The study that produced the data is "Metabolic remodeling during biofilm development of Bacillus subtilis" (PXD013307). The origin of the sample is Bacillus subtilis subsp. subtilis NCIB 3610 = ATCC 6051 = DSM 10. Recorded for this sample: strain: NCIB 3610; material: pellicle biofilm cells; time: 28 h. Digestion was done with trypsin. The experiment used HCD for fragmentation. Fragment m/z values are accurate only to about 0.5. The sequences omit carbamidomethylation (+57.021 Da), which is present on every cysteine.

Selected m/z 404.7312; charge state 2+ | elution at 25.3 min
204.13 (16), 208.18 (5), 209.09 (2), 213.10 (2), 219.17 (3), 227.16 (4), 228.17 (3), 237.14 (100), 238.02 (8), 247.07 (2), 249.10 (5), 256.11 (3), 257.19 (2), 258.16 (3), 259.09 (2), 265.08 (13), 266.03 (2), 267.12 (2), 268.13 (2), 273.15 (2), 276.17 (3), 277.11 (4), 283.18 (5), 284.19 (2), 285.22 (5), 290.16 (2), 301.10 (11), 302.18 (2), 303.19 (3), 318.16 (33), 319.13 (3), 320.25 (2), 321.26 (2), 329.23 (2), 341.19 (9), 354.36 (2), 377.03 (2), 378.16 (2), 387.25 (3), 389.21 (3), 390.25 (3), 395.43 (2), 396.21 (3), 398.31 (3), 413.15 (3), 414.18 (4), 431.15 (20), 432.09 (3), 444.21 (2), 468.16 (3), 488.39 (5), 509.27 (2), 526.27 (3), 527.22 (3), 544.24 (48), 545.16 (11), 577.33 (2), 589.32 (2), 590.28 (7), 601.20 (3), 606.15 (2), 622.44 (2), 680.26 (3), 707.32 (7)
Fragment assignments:
* 204.13 = y2 +GK
* 318.16 = y3 +N
* 431.15 = y4 +I
* 544.24 = y5 +L
* 707.32 = y6 +Y
* 265.08 = b2 +TY
* 301.10 = y3-NH3
* 414.18 = y4-NH3
* 527.22 = y5-NH3
* 237.14 = a2
* 432.09 = y4 iso1
* 545.16 = y5 iso1
Call: TYLINGK, 0.99
Monoisotopic mass: 807.4491 Da
Protein match: Ribonuclease R (rnr, O32231)
Species: Bacillus subtilis
Measured neutral mass: 807.448 Da
Residues whose order the peaks leave open: G6-K7